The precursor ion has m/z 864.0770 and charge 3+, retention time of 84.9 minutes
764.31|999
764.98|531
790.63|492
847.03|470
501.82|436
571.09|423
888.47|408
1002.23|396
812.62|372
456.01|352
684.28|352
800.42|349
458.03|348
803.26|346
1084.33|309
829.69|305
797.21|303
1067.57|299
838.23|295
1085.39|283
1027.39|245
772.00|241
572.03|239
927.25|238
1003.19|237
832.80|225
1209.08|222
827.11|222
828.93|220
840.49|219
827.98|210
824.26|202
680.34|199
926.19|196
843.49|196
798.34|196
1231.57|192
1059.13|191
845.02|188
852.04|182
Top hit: (+57.02)-REDPTFQALEDFGTELIDSGHR
Estimated confidence: 0.65
Observed mass: 2589.209 Da
Fragment matches: 456.01 (y4), 571.09 (y5), 684.28 (y6), 797.21 (y7), 926.19 (y8), 1027.39 (y9), 1084.33 (y10), 1231.57 (y11), 458.03 (b3), 803.26 (b6), 1002.23 (b8), 501.82 (b8^2), 680.34 (b11^2), 832.80 (b14^2), 888.47 (b15-H2O^2), 824.26 (b14-NH3^2 or b14-H2O^2), 798.34 (y7+i), 1003.19 (b8+i)

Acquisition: Proteolytic enzyme: trypsin. Fragmented using CID. Fragment masses are of low resolution, good to about 0.5 m/z.